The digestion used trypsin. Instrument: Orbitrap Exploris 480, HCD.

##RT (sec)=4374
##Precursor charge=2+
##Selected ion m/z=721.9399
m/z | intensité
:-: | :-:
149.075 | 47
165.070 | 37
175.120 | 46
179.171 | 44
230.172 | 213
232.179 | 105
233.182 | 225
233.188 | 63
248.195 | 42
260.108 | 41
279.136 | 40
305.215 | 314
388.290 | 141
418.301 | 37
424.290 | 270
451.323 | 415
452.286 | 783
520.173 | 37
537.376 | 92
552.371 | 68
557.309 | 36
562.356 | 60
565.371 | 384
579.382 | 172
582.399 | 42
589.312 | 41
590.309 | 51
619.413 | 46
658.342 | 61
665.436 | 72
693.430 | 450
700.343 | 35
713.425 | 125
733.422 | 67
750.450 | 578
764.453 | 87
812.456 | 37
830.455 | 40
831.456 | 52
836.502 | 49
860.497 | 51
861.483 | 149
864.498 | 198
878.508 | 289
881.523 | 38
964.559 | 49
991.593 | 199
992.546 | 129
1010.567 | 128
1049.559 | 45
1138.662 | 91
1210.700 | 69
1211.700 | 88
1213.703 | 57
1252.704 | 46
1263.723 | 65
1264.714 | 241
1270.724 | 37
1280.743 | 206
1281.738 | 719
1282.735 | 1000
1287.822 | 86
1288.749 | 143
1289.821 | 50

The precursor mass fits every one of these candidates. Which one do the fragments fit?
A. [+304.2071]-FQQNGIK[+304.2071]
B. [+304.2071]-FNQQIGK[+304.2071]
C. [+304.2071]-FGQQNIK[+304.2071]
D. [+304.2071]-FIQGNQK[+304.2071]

Answer: D
Per candidate, the matched b and y ions number 4 for A, 4 for B, 4 for C and 10 for D.

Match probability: 0.99
Ion assignments: b1 at 452.286 | b4 at 750.450 | b3 at 693.430 | y1 at 451.323 | b2 at 565.371 | tag ion at 305.215 | y5 at 878.508 | a1 at 424.290 | y6 at 991.593 | b5 at 864.498 | y2 at 579.382 | y5-NH3 at 861.483 | b6 at 992.546 | parent-NH3++ at 713.425 | a2 at 537.376 | a3 at 665.436 | b4-NH3 at 733.422 | y2-NH3 at 562.356 | a6 at 964.559 | a5 at 836.502